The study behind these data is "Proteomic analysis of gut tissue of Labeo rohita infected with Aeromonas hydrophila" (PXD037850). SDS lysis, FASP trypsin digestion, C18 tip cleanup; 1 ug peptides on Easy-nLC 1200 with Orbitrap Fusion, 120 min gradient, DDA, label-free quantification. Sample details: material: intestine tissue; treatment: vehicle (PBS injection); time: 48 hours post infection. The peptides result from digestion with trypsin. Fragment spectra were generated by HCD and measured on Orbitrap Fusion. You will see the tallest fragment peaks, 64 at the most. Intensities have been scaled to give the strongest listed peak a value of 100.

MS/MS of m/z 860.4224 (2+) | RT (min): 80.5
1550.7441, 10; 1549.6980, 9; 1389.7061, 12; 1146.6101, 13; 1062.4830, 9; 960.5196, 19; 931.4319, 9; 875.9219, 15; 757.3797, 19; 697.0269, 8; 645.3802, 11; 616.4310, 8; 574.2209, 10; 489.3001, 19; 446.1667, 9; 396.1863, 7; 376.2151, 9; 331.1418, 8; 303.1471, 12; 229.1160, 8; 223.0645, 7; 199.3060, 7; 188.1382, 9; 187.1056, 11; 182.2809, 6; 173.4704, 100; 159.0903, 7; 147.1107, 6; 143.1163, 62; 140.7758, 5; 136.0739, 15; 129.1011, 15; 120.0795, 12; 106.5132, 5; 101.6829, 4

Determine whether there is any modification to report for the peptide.
Yes, it is modified: carbamidomethylation on the N-terminus and carbamidomethylation on C2.

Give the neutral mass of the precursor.
Applying (m/z − 1.00728) × 2 yields 1718.830 Da.

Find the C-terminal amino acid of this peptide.
It is lysine (K).

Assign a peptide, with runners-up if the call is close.
[+57.0215]-IC[+57.0215]DQWDSLGVLTQK (0.85) or anything else (0.15)

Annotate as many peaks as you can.
a1+ (143.1163), y9+ (960.5196), y4+ (489.3001), y1-H2O+ (129.1011), y10+ (1146.6101), y12+ (1389.7061), a2+ (303.1471), y6+ (645.3802), b4+ (574.2209), y3+ (376.2151), y13+ (1549.6980), b3+ (446.1667), b2+ (331.1418), imm(W) (159.0903), y1+ (147.1107)

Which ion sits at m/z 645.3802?
mz=645.3802; ion=y6+; description=the last 6 residues (GVLTQK), charge 1+

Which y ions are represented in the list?
y1, y3, y4, y6, y9, y10, y12 and y13.